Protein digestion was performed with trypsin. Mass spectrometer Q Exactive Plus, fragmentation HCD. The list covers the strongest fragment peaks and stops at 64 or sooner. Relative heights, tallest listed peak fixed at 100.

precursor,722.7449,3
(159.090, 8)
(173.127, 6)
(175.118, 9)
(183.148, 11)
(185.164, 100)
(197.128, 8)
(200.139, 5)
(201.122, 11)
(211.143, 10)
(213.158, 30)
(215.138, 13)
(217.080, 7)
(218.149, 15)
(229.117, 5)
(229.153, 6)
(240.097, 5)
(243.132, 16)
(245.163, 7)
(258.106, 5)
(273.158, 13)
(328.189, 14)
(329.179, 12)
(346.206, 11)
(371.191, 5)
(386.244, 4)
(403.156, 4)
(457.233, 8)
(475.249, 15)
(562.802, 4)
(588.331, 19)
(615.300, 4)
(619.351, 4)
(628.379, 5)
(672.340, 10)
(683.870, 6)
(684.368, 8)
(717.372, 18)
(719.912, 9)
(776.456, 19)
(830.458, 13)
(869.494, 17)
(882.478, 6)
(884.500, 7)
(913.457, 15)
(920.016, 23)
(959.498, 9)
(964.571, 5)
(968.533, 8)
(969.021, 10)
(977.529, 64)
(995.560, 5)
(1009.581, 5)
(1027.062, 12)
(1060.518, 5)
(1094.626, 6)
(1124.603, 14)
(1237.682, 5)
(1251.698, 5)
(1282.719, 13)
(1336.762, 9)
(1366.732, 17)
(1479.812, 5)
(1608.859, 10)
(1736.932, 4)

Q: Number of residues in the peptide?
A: Residues: 18.

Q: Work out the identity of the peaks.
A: 218.15 is y2; 346.21 is y3; 475.25 is y4; 588.33 is y5; 717.37 is y6; 830.46 is y7; 959.50 is y8; 1282.72 is y11; 719.91 is y12 2+; 776.46 is y13 2+; 869.49 is y14 2+; 920.02 is y15 2+; 977.53 is y16 2+; 1027.06 is y17 2+; 213.16 is b2; 884.50 is b7; 1094.63 is b9; 1336.76 is b11; 200.14 is y2-H2O; 201.12 is y2-NH3; 329.18 is y3-NH3; 457.23 is y4-H2O; 968.53 is y16-H2O 2+; 969.02 is y16-NH3 2+; 185.16 is a2; 183.15 is internal PL-CO; 211.14 is internal PL; 215.14 is internal LE-CO; 217.08 is internal DT; 240.10 is internal EQ-H2O; 243.13 is internal LE; 258.11 is internal EQ; 371.19 is internal IEQ; 403.16 is internal DTW; 159.09 is W immonium

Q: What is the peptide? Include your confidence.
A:
  LVDTWLRPLLEIEIEQAK (prob. 0.99)

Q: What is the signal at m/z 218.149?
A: Ion: y2. m/z: 218.149. Corresponds to the last 2 residues (AK), charge 1+.

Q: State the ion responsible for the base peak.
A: Identity of m/z 185.164: a2 - the first 2 residues (LV), charge 1+, minus CO.